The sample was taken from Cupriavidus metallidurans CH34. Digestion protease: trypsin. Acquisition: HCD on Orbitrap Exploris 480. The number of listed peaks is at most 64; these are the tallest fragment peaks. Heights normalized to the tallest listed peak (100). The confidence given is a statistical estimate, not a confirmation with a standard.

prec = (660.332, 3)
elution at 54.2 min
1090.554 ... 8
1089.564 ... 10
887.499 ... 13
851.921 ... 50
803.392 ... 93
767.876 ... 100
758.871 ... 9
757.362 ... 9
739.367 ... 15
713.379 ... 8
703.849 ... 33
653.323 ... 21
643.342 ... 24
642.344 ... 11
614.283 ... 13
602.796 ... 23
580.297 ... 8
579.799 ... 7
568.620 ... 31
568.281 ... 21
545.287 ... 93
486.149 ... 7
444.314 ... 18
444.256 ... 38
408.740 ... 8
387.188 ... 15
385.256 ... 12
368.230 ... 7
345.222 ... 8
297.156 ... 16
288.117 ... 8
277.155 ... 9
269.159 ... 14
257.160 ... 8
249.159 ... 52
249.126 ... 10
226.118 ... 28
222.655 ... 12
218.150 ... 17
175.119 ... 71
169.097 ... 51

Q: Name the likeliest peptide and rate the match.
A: LYPAGATTN[Deamidated]SDAGVTDIRR
Est. probability: 0.99

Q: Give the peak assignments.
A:
169.10 internal PA
175.12 y1
222.66 y3++
226.12 internal PAG
249.16 a2
277.16 b2
297.16 internal PAGA
408.74 y7++
444.26 y8++
545.29 y10++
568.28 y17+++
568.62 y17+++ 13C
602.80 y11++
653.32 y12++
703.85 y13++
739.37 y14++
758.87 y15-H2O++
767.88 y15++
803.39 y16++
851.92 y17++
887.50 y8
1089.56 y10